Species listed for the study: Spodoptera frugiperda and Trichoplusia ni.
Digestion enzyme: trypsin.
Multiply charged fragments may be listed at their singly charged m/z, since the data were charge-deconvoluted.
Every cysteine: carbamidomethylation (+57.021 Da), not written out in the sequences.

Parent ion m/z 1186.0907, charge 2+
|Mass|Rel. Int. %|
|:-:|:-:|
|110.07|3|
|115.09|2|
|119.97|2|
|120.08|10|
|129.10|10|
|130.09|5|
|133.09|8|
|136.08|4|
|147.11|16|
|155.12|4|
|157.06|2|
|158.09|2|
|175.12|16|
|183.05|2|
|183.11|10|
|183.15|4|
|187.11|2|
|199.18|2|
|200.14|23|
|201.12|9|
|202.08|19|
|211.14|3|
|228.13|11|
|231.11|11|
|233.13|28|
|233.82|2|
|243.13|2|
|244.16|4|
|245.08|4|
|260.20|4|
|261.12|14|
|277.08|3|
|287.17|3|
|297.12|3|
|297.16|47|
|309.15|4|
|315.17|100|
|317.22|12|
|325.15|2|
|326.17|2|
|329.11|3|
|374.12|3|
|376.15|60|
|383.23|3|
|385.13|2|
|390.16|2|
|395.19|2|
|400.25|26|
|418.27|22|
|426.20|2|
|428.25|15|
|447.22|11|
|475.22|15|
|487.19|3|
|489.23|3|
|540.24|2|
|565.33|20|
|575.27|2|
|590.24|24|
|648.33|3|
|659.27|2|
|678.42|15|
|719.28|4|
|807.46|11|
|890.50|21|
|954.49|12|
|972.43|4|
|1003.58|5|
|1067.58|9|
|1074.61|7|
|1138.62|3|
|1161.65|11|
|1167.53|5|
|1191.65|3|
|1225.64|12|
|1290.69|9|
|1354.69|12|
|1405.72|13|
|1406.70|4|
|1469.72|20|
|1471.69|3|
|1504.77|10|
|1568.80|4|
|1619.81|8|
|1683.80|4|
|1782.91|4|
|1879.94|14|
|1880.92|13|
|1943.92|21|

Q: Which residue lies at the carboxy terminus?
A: K, lysine.

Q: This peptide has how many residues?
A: It has 21 residues.

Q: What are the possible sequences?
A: ISNLPYDVDESAIM(+15.99)ELFTGLK - 99%

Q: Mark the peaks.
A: 120.08: imm. F, 129.10: y(1)-H2O+, 130.09: y(1)-NH3+, 136.08: imm. Y, 147.11: y(1)+, 183.11: b(2)-H2O+, 183.15: internal LP-CO, 200.14: internal NL-CO, 201.12: b(2)+, 202.08: internal SN, 211.14: internal LP, 228.13: internal NL, 233.13: internal PY-CO, 245.08: internal DE, 260.20: y(2)+, 261.12: internal PY, 277.08: internal M(+15.99)E, 287.17: a(3)+, 297.16: b(3)-H2O+, 315.17: b(3)+, 317.22: y(3)+, 376.15: internal PYD, 400.25: y(4)-H2O+, 418.27: y(4)+, 428.25: b(4)+, 475.22: internal PYDV, 489.23: internal LPYD, 565.33: y(5)+, 590.24: internal PYDVD, 678.42: y(6)+, 807.46: y(7)+, 890.50: y(8)-CH4SO+, 954.49: y(8)+, 1003.58: y(9)-CH4SO+, 1067.58: y(9)+, 1074.61: y(10)-CH4SO+, 1138.62: y(10)+, 1161.65: y(11)-CH4SO+, 1225.64: y(11)+, 1290.69: y(12)-CH4SO+, 1354.69: y(12)+, 1405.72: y(13)-CH4SO+, 1469.72: y(13)+, 1568.80: y(14)+, 1619.81: y(15)-CH4SO+, 1683.80: y(15)+, 1943.92: y(17)+

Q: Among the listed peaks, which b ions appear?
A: b2, b3 and b4.

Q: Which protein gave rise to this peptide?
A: Eukaryotic translation initiation factor 4B (LOC118270046, A0A9R0D660, Spodoptera frugiperda), residues 89 to 109 (other genes whose proteins hold it: 1).